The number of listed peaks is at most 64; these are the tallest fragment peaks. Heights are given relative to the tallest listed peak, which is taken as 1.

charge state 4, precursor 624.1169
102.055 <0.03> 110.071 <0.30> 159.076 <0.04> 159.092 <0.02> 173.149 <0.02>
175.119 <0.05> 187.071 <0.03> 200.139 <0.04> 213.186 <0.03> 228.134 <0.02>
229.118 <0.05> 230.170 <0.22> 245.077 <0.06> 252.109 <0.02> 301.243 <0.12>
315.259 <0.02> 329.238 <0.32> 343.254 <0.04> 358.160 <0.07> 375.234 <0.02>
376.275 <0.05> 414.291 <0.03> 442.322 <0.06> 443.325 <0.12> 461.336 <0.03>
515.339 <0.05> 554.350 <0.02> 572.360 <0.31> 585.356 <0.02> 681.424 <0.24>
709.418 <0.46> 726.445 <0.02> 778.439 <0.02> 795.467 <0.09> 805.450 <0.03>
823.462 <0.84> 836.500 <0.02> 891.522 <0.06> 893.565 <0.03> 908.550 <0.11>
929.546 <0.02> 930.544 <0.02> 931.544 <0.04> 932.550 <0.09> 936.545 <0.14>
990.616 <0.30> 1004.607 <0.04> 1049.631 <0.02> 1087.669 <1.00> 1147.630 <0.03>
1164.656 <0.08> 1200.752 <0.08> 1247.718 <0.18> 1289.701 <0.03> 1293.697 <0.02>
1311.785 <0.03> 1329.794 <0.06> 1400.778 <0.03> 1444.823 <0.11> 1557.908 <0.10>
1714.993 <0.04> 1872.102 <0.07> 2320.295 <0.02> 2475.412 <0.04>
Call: [+229.1629]-IATGHNIIDELPPC[+57.0215]K[+229.1629]K[+229.1629] (secure, 99%)
Formula: C103[13C]12H192N25[15N]3O30S
Calculated monoisotopic mass: 2492.4394 Da
Mass error: -0.3 ppm
Explained intensity: 77%
Bond coverage: 14 of 15
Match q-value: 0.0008
Residues whose order the peaks leave open: C14-K15
Labelled peaks: 102.055 [imm. E]; 110.071 [imm. H]; 159.076 [int. TG]; 200.139 [int. NI-CO]; 228.134 [int. NI]; 229.118 [int. ID]; 230.170 [whole tag]; 245.077 [int. DE]; 252.109 [int. HN]; 315.259 [a1]; 343.254 [b1]; 358.160 [int. IDE]; 376.275 [y1]; 414.291 [b2]; 515.339 [b3]; 554.350 [b4-H2O]; 572.360 [b4]; 681.424 [a5]; 709.418 [b5]; 795.467 [a6]; 805.450 [b6-H2O]; 823.462 [b6]; 893.565 [y3]; 908.550 [a7]; 936.545 [b7]; 990.616 [y4]; 1049.631 [b8]; 1087.669 [y5]; 1147.630 [b9-NH3]; 1164.656 [b9]; 1200.752 [y6]; 1293.697 [b10]; 1311.785 [y7-H2O]; 1329.794 [y7]; 1444.823 [y8]; 1557.908 [y9]

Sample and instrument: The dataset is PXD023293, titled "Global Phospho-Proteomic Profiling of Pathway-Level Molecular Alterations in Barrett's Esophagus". The biological material was derived from Homo sapiens. Conditions of this sample: material: esophageal biopsy; multiplexed: Barrett's esophagus, paired adjacent normal and non-Barrett's control biopsies. Protease for the digest: trypsin. The spectra were recorded on Q Exactive HF-X. The software merged each recognised isotope cluster into one peak at charge 1.